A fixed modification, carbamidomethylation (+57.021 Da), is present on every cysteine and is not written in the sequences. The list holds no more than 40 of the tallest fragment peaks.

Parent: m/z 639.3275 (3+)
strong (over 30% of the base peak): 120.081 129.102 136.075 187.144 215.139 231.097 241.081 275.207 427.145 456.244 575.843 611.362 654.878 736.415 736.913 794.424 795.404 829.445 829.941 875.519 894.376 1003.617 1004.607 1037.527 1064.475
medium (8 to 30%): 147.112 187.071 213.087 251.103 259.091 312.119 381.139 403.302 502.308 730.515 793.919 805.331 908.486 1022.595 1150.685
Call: EEADYSAFGTDTLIKKK - 99%
Precursor mass error: +1.7 ppm
Intensity explained: 72%
Cleavages seen: 11 of 16
Observed mass: 1914.961 Da
Residues whose order the peaks leave open: G9-D11, T12-I14
Interpreted peaks: 147.112 = y1, 275.207 = y2, 403.302 = y3, 730.515 = y6, 1003.617 = y9, 502.308 = y9(2+), 1150.685 = y10, 575.843 = y10(2+), 611.362 = y11(2+), 654.878 = y12(2+), 736.415 = y13(2+), 793.919 = y14(2+), 829.445 = y15(2+), 259.091 = b2, 129.102 = y1-H2O, 241.081 = b2-H2O, 312.119 = b3-H2O, 427.145 = b4-H2O, 231.097 = a2, 187.071 = int. AD, 187.144 = int. TL-CO, 215.139 = int. TL, 251.103 = int. YS, 120.081 = Imm-F, 136.075 = Imm-Y, 736.913 = y13(2+) M+1, 794.424 = y14(2+) M+1, 829.941 = y15(2+) M+1

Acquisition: The sample under study is from Homo sapiens. Proteins were proteolysed with trypsin. Spectra were acquired by HCD fragmentation.